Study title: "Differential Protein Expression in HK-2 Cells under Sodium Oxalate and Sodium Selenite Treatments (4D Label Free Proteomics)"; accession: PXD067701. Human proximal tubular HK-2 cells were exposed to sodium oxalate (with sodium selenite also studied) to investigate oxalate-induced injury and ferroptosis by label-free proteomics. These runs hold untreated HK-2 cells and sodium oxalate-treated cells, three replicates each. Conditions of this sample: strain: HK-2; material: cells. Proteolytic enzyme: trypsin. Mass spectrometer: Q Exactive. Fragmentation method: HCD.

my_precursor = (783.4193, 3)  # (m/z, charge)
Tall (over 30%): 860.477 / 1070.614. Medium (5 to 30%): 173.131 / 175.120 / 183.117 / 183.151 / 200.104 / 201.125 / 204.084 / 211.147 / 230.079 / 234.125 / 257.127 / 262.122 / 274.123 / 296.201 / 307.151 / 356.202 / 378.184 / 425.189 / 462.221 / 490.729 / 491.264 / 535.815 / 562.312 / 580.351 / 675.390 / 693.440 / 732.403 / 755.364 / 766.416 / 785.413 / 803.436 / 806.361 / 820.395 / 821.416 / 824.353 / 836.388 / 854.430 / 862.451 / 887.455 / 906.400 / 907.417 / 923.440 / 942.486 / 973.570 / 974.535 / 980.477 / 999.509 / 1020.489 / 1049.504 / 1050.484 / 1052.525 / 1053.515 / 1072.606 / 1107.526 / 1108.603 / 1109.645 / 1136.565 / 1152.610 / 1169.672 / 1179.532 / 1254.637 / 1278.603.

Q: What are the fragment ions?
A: y2 307.151; y3 378.184; y4 491.264; y5 562.312; y6 675.390; y7 732.403; y8 803.436; y9 860.477; y10 973.570; y11 1070.614; y11^2 535.815; y12 1169.672; b2 262.122; b3 425.189; b8 824.353; b9 923.440; b12 1179.532; b13 1278.603; b8-H2O 806.361; b9-NH3 906.400; a2 234.125; PL-CO internal 183.151; AQ internal 200.104; PL internal 211.147; GGN[Deamidated] internal 230.079; GAQ internal 257.127

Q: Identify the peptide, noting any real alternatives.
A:
* NFYGGN[Deamidated]GIVGAQVPLGAGIALAC[Carbamidomethyl]K [0.95]